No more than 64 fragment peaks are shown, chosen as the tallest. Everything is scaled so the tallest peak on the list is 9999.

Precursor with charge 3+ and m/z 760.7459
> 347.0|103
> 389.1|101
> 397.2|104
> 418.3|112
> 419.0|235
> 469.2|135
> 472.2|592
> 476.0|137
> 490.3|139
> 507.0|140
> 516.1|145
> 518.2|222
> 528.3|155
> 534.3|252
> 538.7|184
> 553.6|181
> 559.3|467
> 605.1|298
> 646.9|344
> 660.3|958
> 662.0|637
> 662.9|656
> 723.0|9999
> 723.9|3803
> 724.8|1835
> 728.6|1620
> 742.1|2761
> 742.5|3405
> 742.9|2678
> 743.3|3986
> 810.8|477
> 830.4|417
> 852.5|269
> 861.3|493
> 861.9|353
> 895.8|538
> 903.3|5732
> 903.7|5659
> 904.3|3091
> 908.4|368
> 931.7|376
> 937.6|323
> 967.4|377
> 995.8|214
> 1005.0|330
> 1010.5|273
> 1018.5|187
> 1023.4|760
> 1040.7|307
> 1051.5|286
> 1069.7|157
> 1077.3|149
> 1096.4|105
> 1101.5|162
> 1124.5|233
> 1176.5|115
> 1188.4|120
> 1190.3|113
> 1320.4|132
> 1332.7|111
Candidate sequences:
- FSEIQINSFISQLITSPVTR (prob. 0.90)
Formula: C103H166N26O32; Error: -0.1 ppm; Matched intensity: 6%; Bonds covered: 5 of 19; Source protein: Signal recognition particle receptor subunit alpha homolog (SRP101, P32916); Organism: Saccharomyces cerevisiae; Observed mass: 2279.216 Da; Residues the ladder does not order: F1-S2, E3-Q5, I6-I14, P17-R20
Fragment assignments:
> 347.0|103 "?"
> 389.1|101 "?"
> 397.2|104 "?"
> 418.3|112 "?"
> 419.0|235 "?"
> 469.2|135 "?"
> 472.2|592 "y4"
> 476.0|137 "?"
> 490.3|139 "?"
> 507.0|140 "?"
> 516.1|145 "?"
> 518.2|222 "?"
> 528.3|155 "?"
> 534.3|252 "?"
> 538.7|184 "?"
> 553.6|181 "?"
> 559.3|467 "y5"
> 605.1|298 "b5"
> 646.9|344 "?"
> 660.3|958 "y6"
> 662.0|637 "?"
> 662.9|656 "?"
> 723.0|9999 "?"
> 723.9|3803 "?"
> 724.8|1835 "?"
> 728.6|1620 "?"
> 742.1|2761 "?"
> 742.5|3405 "?"
> 742.9|2678 "?"
> 743.3|3986 "?"
> 810.8|477 "?"
> 830.4|417 "?"
> 852.5|269 "b15-H2O++"
> 861.3|493 "?"
> 861.9|353 "?"
> 895.8|538 "?"
> 903.3|5732 "?"
> 903.7|5659 "?"
> 904.3|3091 "?"
> 908.4|368 "?"
> 931.7|376 "?"
> 937.6|323 "?"
> 967.4|377 "?"
> 995.8|214 "?"
> 1005.0|330 "?"
> 1010.5|273 "?"
> 1018.5|187 "?"
> 1023.4|760 "y18++"
> 1040.7|307 "?"
> 1051.5|286 "?"
> 1069.7|157 "?"
> 1077.3|149 "?"
> 1096.4|105 "?"
> 1101.5|162 "?"
> 1124.5|233 "?"
> 1176.5|115 "?"
> 1188.4|120 "?"
> 1190.3|113 "?"
> 1320.4|132 "?"
> 1332.7|111 "?"

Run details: The material is from Saccharomyces cerevisiae. The sample: material: Rad3-protein A immunoprecipitate (TFIIH) from whole-cell extract; medium: CSM minus leucine; extract: IgG pull-down, TEV elution, trypsin digest. The peptides come from proteins digested with trypsin. Data acquired on Orbitrap Eclipse. Fragment masses are of low resolution, good to about 0.5 m/z.